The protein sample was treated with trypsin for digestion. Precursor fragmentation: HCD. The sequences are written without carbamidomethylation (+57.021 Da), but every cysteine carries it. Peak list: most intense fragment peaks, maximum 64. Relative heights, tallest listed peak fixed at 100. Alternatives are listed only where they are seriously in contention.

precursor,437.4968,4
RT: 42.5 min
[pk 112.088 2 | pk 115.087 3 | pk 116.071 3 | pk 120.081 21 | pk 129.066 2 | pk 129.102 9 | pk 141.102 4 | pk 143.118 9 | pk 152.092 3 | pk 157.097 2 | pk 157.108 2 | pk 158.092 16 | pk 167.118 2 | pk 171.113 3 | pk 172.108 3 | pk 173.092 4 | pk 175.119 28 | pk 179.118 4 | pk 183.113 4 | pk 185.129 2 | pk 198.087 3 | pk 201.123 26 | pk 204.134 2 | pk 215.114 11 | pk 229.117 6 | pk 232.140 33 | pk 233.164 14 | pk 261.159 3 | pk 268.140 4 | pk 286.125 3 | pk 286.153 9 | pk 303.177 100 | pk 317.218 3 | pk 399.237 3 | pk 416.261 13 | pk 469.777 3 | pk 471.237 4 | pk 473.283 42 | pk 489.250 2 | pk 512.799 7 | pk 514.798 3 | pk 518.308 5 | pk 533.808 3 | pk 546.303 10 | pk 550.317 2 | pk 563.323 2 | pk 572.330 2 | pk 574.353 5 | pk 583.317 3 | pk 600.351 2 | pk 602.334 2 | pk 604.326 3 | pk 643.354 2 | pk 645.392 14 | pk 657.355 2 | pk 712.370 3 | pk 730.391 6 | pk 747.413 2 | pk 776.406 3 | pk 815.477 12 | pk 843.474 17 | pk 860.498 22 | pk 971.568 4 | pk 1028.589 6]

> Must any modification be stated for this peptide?
No reportable modification.

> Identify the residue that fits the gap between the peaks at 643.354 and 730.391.
Spacing 87.037 -> serine (S), residue mass 87.032.

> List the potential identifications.
FIREPSLKATMGLAGR (confident)

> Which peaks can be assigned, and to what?
- 175.119: y1
- 232.140: y2
- 303.177: y3
- 152.092: y3++
- 416.261: y4
- 473.283: y5
- 604.326: y6
- 776.406: y8
- 261.159: b2
- 546.303: b4
- 643.354: b5
- 730.391: b6
- 843.474: b7
- 971.568: b8
- 572.330: b10++
- 157.108: y1-H2O
- 158.092: y1-NH3
- 215.114: y2-NH3
- 286.153: y3-NH3
- 399.237: y4-NH3
- 512.799: b9-H2O++
- 563.323: b10-H2O++
- 657.355: b12-H2O++
- 233.164: a2
- 518.308: a4
- 815.477: a7
- 129.066: int(AG)
- 143.118: int(GL-CO)
- 171.113: int(GL)
- 173.092: int(AT)
- 183.113: int(SL-H2O)
- 185.129: int(LA)
- 201.123: int(SL)
- 112.088: imm(R-NH3)
- 120.081: imm(F)

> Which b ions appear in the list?
b2, b4, b5, b6, b7, b8 and b10.